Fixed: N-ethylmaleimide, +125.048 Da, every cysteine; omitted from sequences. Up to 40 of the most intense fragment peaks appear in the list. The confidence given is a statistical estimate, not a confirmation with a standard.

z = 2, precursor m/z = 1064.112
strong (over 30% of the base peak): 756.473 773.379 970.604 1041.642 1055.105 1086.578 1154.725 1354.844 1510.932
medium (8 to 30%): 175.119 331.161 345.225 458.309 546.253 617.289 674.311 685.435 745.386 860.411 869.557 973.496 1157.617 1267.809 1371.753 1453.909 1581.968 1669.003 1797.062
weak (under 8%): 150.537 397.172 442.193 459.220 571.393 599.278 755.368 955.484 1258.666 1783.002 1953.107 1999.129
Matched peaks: 175.119 (y(1)); 345.225 (y(3)); 458.309 (y(4)); 571.393 (y(5)); 685.435 (y(6)); 756.473 (y(7)); 869.557 (y(8)); 970.604 (y(9)); 1041.642 (y(10)); 1154.725 (y(11)); 1267.809 (y(12)); 1354.844 (y(13)); 1453.909 (y(14)); 1510.932 (y(15)); 1581.968 (y(16)); 1669.003 (y(17)); 1797.062 (y(18)); 1999.129 (y(20)); 331.161 (b(3)); 459.220 (b(4)); 546.253 (b(5)); 617.289 (b(6)); 674.311 (b(7)); 773.379 (b(8)); 860.411 (b(9)); 973.496 (b(10)); 1086.578 (b(11)); 1157.617 (b(12)); 1258.666 (b(13)); 1371.753 (b(14)); 1783.002 (b(18)); 1953.107 (b(20)); 442.193 (b(4)-NH3); 599.278 (b(6)-H2O); 755.368 (b(8)-H2O); 955.484 (b(10)-H2O); 745.386 (a(8)); 1055.105 (parent-H2O++)
Leading candidate: KSDQSAGVSLIATIANILGLR
Match confidence: 99%
Other candidates: none in contention
Formula: C92H163N27O30 | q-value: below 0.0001 | Organism: Drosophila melanogaster | Precursor neutral mass: 2126.209 Da | Order not fixed by the main ion series: S2-D3, G19-L20

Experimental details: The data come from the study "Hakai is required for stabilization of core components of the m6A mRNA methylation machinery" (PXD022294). The analysed material came from Drosophila melanogaster. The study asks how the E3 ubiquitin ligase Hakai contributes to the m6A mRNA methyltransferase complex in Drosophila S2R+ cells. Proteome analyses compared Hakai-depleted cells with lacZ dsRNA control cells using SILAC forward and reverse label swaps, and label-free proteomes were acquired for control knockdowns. The proteins were cleaved with trypsin. MS/MS on Q Exactive Plus, fragmentation by HCD.